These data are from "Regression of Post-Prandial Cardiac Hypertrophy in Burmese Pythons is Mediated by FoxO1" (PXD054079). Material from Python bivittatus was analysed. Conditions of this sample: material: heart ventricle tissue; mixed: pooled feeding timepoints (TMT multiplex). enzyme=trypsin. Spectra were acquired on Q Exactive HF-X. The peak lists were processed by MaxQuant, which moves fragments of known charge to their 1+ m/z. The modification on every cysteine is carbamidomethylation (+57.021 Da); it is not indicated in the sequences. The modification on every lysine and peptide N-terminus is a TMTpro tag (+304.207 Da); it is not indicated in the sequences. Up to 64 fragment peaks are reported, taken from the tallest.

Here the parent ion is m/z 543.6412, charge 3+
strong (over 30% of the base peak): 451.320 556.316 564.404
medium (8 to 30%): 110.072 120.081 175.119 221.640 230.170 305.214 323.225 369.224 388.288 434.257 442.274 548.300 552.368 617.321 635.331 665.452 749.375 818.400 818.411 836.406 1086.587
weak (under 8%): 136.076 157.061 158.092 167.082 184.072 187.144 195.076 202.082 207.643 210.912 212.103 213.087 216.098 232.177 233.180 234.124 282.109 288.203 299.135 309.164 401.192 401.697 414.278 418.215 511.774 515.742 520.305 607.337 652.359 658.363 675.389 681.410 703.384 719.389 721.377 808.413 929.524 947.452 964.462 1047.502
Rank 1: ENSNSQTLK
How sure: firm
Modified residues: only the fixed ones
Monoisotopic mass: 1627.9026 Da
Mass error: -0.5 ppm
Intensity explained: 49%
Bonds covered: 8 of 8
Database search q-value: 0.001
Residues the ladder does not order: none
Explained peaks: 451.320: y1+; 564.404: y2+; 665.452: y3+; 548.300: b2+; 749.375: b4+; 434.257: b1+; 635.331: b3+; 305.214: cleaved tag; 836.406: b5+; 818.400: b5-H2O+; 617.321: b3-H2O+; 607.337: a3+; 216.098: internal SQ; 202.082: internal NS; 1047.502: b7-H2O+; 964.462: b6+; 808.413: a5+; 721.377: a4+; 184.072: internal NS-H2O; 520.305: a2+